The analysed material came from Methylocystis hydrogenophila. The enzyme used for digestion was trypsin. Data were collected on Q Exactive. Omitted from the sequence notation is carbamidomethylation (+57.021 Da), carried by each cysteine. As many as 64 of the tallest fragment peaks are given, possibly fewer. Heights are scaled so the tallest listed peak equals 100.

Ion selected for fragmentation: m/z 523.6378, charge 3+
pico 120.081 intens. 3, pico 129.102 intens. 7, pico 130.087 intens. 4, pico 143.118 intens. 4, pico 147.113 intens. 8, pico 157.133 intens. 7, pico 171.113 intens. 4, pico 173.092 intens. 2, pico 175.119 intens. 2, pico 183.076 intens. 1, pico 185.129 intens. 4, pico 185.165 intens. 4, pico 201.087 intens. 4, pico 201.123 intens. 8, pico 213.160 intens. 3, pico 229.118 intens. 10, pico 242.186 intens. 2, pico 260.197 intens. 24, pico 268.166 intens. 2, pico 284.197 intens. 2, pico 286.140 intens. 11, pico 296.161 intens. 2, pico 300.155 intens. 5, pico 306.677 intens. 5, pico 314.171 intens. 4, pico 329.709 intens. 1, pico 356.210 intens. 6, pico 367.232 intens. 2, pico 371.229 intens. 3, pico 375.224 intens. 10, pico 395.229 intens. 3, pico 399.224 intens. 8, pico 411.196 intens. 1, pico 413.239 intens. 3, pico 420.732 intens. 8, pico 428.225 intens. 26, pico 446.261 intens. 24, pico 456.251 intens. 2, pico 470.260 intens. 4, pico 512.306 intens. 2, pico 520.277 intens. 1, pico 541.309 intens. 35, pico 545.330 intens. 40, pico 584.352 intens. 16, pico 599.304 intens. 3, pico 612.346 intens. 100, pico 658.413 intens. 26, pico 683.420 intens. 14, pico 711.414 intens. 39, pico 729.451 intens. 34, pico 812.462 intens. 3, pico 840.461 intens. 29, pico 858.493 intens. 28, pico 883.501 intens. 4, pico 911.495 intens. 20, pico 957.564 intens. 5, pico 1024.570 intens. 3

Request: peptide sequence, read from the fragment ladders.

The precursor sits at m/z 523.6378 with charge 3+, so the neutral mass is 1567.892 Da.

For the y series, read from the C-terminus and start from water plus a proton (19.018):
y1 147.113: +128.095 = K
y2 260.197: +113.084 = L/I
y3 375.224: +115.027 = D
y4 446.261: +71.037 = A
y5 545.330: +99.069 = V
y6 658.413: +113.083 = L/I
y7 729.451: +71.038 = A
y8 858.493: +129.042 = E
y9 957.564: +99.071 = V
Delta (MH+ - last y): 611.33 = unidentified residues

b series, reading in from the N-terminus, initial value a proton (1.007):
b? 428.225: +427.218 = unidentified residues
b? 541.309: +113.084 = L/I
b? 612.346: +71.037 = A
b? 711.414: +99.068 = V
b? 840.461: +129.047 = E
b? 911.495: +71.034 = A
b? 1024.570: +113.075 = L/I

These singly charged ions give only part of the sequence: [gap 427.218]LAVEALVADLK. Read L as L or I.

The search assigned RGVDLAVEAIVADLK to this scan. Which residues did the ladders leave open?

427.218 = RGVD (calculated 427.218)
Peptide mass: 1567.893 Da (calculated).

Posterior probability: 99%
Explained peaks:
m/z 129.102: y1-H2O
m/z 130.087: y1-NH3
m/z 143.118: internal AV-CO
m/z 147.113: y1
m/z 157.133: internal LA-CO
m/z 171.113: internal AV
m/z 173.092: internal EA-CO
m/z 183.076: internal EA-H2O
m/z 185.129: internal LA
m/z 185.165: internal IV-CO
m/z 201.087: internal EA
m/z 201.123: internal DL-CO
m/z 213.160: internal IV
m/z 229.118: internal DL
m/z 242.186: y2-H2O
m/z 260.197: y2
m/z 284.197: internal LAV
m/z 286.140: internal VAD
m/z 296.161: internal EAI-H2O
m/z 300.155: internal DLA
m/z 306.677: b6(2+)
m/z 314.171: internal EAI
m/z 329.709: y6(2+)
m/z 356.210: b7(2+)
m/z 375.224: y3
m/z 399.224: internal VDLA
m/z 411.196: b4-NH3
m/z 413.239: internal LAVE
m/z 420.732: b8(2+)
m/z 428.225: b4
m/z 446.261: y4
m/z 456.251: b9(2+)
m/z 541.309: b5
m/z 545.330: y5
m/z 584.352: a6
m/z 612.346: b6
m/z 658.413: y6
m/z 683.420: a7
m/z 711.414: b7
m/z 729.451: y7
m/z 812.462: a8
m/z 840.461: b8
m/z 858.493: y8
m/z 883.501: a9
m/z 911.495: b9
m/z 957.564: y9
m/z 1024.570: b10